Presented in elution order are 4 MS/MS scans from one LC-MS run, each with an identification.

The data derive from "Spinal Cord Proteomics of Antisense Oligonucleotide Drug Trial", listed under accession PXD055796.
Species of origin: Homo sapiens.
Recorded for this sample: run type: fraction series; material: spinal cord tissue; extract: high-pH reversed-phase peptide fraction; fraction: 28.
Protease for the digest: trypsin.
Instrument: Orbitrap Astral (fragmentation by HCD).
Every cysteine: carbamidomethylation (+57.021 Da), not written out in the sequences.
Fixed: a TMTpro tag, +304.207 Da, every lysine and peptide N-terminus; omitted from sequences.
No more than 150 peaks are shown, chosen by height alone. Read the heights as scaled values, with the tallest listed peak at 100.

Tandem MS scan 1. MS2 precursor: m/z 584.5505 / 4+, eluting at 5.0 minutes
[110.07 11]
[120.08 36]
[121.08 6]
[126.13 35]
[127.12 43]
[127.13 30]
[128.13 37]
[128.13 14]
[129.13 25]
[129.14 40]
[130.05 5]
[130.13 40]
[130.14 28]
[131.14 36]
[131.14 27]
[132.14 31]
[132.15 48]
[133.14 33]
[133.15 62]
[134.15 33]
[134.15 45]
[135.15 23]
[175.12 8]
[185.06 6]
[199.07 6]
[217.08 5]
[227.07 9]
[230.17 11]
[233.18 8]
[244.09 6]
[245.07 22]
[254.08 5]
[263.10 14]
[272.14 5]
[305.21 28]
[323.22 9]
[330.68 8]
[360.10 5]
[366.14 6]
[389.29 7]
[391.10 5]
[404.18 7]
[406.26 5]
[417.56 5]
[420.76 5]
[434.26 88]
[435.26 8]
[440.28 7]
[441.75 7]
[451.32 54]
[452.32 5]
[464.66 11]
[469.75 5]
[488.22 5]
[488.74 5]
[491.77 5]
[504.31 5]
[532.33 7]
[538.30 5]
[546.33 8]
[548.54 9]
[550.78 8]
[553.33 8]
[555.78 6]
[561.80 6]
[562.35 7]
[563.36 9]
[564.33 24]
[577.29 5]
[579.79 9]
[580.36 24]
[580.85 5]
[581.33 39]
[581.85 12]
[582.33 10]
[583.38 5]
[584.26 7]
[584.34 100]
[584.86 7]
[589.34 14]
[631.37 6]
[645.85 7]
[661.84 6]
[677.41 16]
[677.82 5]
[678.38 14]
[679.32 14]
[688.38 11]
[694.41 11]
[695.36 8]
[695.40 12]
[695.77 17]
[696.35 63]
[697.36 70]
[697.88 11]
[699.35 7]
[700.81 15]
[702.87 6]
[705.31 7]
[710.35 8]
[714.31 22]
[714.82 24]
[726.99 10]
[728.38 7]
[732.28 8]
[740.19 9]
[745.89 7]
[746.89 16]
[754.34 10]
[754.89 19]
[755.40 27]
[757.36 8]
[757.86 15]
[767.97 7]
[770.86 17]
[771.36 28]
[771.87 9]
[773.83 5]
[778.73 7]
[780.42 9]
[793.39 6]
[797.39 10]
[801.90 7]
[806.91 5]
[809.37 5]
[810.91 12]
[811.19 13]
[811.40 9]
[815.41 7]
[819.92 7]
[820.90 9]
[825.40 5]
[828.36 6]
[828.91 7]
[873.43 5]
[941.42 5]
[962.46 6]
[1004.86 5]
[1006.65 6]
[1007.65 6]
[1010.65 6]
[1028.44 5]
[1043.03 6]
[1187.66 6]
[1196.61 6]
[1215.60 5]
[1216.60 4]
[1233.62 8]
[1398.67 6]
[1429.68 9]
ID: EFDEDSEDRLVNEK picked at isotope +2 [firm]
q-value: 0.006
From protein: Septin-9 (SEPTIN9, Q9UHD8)
Assignments:
120.08: imm. F
121.08: imm. F M+1
126.13: reporter
127.12: reporter
127.13: reporter
128.13: reporter
128.13: reporter
129.13: reporter
129.14: reporter
130.13: reporter
130.14: reporter
131.14: reporter
131.14: reporter
132.14: reporter
132.15: reporter
133.14: reporter
133.15: reporter
134.15: reporter
134.15: reporter
135.15: reporter
305.21: tag ion
360.10: int. DED
406.26: a1
434.26: b1
435.26: b1 M+1
451.32: y1
452.32: y1 M+1
553.33: a2
562.35: y2-H2O
563.36: y2-H2O M+1
579.79: parent-NH3^4
580.36: y2
581.33: b2
582.33: b2 M+1
589.34: y7^2
688.38: y9-H2O^2
694.41: y3
696.35: b3
705.31: b9-H2O^2
714.31: b9^2
714.82: b9^2 M+1
745.89: y10-H2O^2
754.89: y10^2
755.40: y10^2 M+1
770.86: b10^2
771.36: b10^2 M+1
771.87: b10^2 M+2
825.40: b4

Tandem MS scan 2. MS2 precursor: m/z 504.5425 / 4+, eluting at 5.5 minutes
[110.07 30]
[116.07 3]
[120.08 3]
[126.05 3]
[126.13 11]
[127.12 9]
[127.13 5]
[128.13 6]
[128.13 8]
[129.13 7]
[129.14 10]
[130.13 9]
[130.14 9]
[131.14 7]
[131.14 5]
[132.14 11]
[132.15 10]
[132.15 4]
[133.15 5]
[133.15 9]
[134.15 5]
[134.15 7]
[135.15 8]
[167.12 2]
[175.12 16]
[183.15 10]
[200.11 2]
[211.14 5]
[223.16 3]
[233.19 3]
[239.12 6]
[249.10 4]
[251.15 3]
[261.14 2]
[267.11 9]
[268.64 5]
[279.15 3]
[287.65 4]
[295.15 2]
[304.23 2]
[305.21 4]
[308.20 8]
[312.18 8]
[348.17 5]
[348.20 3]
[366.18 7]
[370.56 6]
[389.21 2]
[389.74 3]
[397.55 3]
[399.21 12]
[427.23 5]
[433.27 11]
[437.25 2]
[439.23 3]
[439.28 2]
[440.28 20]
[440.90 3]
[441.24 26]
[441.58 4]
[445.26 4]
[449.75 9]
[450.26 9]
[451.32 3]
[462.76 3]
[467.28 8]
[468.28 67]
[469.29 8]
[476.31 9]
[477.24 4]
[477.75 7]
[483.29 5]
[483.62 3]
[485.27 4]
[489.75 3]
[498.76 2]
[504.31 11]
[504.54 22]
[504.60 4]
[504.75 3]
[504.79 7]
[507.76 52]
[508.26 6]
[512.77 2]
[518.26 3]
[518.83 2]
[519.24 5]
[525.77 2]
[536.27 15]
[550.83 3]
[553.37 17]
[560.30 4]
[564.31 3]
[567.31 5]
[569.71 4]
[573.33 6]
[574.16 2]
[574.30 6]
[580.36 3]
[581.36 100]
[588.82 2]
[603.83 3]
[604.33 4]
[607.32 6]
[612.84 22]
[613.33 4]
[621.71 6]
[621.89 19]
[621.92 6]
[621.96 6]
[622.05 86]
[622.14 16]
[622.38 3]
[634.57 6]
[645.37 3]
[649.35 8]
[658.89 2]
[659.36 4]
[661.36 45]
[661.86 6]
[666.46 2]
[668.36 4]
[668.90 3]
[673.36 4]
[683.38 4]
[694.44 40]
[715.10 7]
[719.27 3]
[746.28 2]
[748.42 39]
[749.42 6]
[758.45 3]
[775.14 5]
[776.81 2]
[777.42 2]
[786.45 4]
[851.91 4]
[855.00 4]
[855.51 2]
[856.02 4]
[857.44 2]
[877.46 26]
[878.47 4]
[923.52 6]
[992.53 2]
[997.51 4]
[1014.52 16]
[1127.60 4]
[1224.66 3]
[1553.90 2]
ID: YLLPPIHEVIHSHR [firm]
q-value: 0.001
From protein: Hyaluronan and proteoglycan link protein 2 (HAPLN2, Q9GZV7)
Assignments:
110.07: imm. H
126.13: reporter
127.12: reporter
127.13: reporter
128.13: reporter
128.13: reporter
129.13: reporter
129.14: reporter
130.13: reporter
130.14: reporter
131.14: reporter
131.14: reporter
132.14: reporter
132.15: reporter
132.15: reporter
133.15: reporter
133.15: reporter
134.15: reporter
134.15: reporter
135.15: reporter
175.12: y1
183.15: int. LP-CO
200.11: y3^2
211.14: int. LP
223.16: int. IH-CO
239.12: int. HE-CO
249.10: int. HE-H2O
251.15: int. IH
267.11: int. HE
268.64: y4^2
295.15: y2-NH3
305.21: tag ion
308.20: int. LPP
312.18: y2
348.17: int. HEV-H2O
348.20: int. PIH
366.18: int. HEV
399.21: y3
437.25: int. VIHS
439.23: y7^2
440.28: a1
441.24: y11^3
441.58: y11^3 M+1
445.26: int. PPIH
468.28: b1
477.24: int. PIHE
498.76: y8-H2O^2
504.54: parent^4
504.79: parent^4 M+1
507.76: y8^2
508.26: y8^2 M+1
519.24: y4-NH3
536.27: y4
553.37: a2
564.31: y9^2
581.36: b2
603.83: y10-H2O^2
612.84: y10^2
649.35: y5
661.36: y11^2
661.86: y11^2 M+1
673.36: int. PPIHEV
694.44: b3
748.42: y6
749.42: y6 M+1
877.46: y7
878.47: y7 M+1
1014.52: y8
1127.60: y9
1224.66: y10

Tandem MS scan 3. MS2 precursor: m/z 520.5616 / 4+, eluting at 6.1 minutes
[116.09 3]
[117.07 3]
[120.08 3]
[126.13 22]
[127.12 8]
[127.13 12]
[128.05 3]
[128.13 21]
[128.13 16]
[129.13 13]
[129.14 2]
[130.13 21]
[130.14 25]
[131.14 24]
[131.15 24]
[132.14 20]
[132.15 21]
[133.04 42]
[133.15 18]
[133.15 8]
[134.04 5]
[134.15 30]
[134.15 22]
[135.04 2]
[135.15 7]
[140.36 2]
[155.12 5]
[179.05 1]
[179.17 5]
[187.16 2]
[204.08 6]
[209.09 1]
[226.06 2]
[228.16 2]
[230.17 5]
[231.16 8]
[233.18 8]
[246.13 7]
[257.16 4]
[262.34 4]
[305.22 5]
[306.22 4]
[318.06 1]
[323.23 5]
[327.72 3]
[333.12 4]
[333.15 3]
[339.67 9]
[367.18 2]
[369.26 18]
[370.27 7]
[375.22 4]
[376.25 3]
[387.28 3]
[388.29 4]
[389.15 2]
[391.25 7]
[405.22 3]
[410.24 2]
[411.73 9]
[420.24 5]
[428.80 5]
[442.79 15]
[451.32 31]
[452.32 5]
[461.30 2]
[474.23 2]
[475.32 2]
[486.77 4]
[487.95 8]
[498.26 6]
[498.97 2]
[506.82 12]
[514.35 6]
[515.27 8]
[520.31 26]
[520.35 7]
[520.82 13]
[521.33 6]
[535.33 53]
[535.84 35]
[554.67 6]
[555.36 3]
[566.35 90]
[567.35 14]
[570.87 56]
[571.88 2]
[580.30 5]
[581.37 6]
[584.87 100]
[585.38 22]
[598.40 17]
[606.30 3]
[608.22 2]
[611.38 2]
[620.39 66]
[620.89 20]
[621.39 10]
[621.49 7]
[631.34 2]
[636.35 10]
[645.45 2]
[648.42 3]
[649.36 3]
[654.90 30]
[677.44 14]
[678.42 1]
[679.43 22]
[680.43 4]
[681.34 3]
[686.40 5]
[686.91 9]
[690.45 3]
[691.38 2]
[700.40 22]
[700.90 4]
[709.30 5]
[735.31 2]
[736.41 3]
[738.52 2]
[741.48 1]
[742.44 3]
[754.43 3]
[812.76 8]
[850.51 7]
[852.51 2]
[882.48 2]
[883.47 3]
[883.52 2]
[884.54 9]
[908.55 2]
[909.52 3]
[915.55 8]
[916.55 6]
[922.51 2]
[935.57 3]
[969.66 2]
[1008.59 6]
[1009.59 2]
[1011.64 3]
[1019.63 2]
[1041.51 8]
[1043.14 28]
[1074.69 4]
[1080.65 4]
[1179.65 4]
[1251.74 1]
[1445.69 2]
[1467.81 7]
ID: KFQGVACLDK picked at isotope +1 [firm]
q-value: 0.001
From protein: Myeloid cell nuclear differentiation antigen (MNDA, P41218)
Assignments:
120.08: imm. F
126.13: reporter
127.12: reporter
127.13: reporter
128.13: reporter
128.13: reporter
129.13: reporter
129.14: reporter
130.13: reporter
130.14: reporter
131.14: reporter
131.15: reporter
132.14: reporter
132.15: reporter
133.04: imm. C(cam)
133.15: reporter
133.15: reporter
134.15: reporter
134.15: reporter
135.15: reporter
333.15: int. FQG
369.26: b1^2
389.15: int. CLD
411.73: y4-NH3^2
420.24: y4^2
442.79: b2^2
451.32: y1
506.82: b3^2
520.31: parent^4
535.33: b4^2
535.84: b4^2 M+1
566.35: y2
567.35: y2 M+1
584.87: b5^2
611.38: b6-H2O^2
620.39: b6^2
620.89: b6^2 M+1
621.39: b6^2 M+2
679.43: y3
680.43: y3 M+1
700.40: b7^2
700.90: b7^2 M+1

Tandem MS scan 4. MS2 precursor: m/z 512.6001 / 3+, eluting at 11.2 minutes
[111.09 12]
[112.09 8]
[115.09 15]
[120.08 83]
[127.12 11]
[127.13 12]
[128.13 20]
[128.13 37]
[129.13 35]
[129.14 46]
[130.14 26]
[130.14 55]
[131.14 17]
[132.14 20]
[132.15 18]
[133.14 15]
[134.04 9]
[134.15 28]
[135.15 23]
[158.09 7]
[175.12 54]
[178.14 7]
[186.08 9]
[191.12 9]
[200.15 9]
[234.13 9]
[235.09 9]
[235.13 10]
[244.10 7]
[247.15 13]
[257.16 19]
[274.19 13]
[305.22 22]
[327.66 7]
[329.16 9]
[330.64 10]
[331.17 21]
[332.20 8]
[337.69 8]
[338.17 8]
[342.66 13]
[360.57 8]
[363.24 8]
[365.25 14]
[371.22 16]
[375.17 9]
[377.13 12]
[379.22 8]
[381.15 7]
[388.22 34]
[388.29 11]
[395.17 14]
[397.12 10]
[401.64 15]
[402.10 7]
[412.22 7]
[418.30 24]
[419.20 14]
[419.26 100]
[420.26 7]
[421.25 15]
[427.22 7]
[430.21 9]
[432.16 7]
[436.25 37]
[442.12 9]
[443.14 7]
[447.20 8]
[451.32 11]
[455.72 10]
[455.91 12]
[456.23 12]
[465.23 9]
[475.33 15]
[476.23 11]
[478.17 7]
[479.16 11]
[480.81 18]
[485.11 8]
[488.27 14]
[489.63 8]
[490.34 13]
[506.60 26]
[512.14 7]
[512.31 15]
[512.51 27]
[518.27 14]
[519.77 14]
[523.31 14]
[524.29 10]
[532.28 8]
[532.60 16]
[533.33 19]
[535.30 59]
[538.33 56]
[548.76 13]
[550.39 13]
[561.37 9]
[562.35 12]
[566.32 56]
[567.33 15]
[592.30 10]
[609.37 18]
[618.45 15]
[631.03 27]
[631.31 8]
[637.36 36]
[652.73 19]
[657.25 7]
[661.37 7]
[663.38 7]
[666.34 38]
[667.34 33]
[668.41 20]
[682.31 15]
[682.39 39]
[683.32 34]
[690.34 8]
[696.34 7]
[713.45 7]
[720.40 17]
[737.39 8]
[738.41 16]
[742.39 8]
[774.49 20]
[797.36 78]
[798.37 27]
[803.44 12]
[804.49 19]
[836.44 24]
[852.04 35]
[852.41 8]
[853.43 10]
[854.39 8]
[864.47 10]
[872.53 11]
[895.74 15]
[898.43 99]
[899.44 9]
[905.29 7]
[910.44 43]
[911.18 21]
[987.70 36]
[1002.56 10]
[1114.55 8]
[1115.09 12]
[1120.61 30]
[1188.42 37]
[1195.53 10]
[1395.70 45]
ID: NFATMMNFVR picked at isotope +1 [firm]
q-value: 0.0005
From protein: Integrin alpha-X (ITGAX, P20702)
Assignments:
112.09: imm. R-NH3
120.08: imm. F
127.12: reporter
127.13: reporter
128.13: reporter
128.13: reporter
129.13: reporter
129.14: reporter
130.14: reporter
130.14: reporter
131.14: reporter
132.14: reporter
132.15: reporter
133.14: reporter
134.15: reporter
135.15: reporter
158.09: y1-NH3
175.12: y1
257.16: y2-NH3
274.19: y2
305.22: tag ion
377.13: int. MMN
419.26: b1
421.25: y3
476.23: y8-H2O^2
478.17: int. TMMN
518.27: y4-NH3
535.30: y4
538.33: a2
566.32: b2
567.33: b2 M+1
609.37: a3
637.36: b3
666.34: y5
667.34: y5 M+1
720.40: b4-H2O
738.41: b4
852.41: b5-NH3
898.43: y7
899.44: y7 M+1